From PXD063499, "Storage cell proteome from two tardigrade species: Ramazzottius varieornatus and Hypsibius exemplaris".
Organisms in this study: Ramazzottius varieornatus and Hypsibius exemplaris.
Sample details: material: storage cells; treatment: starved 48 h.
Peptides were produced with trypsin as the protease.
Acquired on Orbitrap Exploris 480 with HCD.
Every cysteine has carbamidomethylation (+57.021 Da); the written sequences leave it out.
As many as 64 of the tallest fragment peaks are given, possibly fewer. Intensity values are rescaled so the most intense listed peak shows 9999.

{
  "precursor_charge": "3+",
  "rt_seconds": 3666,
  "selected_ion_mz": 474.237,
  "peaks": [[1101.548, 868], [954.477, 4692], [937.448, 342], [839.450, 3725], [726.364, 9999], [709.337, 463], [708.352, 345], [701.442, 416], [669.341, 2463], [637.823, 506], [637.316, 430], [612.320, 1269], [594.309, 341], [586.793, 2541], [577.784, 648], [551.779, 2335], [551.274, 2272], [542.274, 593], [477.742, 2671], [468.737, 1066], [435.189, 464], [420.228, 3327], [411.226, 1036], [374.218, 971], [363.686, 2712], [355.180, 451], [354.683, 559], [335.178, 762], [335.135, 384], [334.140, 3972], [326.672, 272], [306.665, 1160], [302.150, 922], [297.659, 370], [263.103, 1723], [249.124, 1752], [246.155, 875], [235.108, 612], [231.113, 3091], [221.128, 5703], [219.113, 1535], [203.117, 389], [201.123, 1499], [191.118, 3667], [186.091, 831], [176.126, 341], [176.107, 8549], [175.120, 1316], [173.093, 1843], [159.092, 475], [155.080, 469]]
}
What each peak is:
- y7, 726.364
- a2, 221.128
- y9, 954.477
- internal AFD, 334.140
- y8, 839.450
- internal AF-CO, 191.118
- y8++, 420.228
- b2-H2O, 231.113
- y7++, 363.686
- y9++, 477.742
- y11++, 586.793
- y6, 669.341
- y10++ 13C, 551.779
- y10++, 551.274
- internal TA, 173.093
- b2, 249.124
- internal FD, 263.103
- internal AF, 219.113
- y1, 175.120
- y5, 612.320
- y5++, 306.665
- y9-H2O++, 468.737
- y8-H2O++, 411.226
- y3, 374.218
- b3-H2O, 302.150
- y2, 246.155
- y10, 1101.548
- y6++, 335.178
- y11-H2O++, 577.784
- internal FD-CO, 235.108
- y10-H2O++, 542.274
- y7-H2O++, 354.683
- y12++ 13C, 637.823
- internal TA-H2O, 155.080
- internal TAFD, 435.189
- y7-NH3, 709.337
- y12++, 637.316
- y5-H2O++, 297.659
- y7-H2O, 708.352
- y9-NH3, 937.448
- y5-H2O, 594.309
Possible peptides:
  FTAFDLGGHTQAR (prob. 0.99)
Modifications: none
Elemental formula: C63H93N19O19
Theoretical neutral mass: 1419.6895 Da
Bonds covered: 11 of 12
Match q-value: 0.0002
Taxon: Ramazzottius varieornatus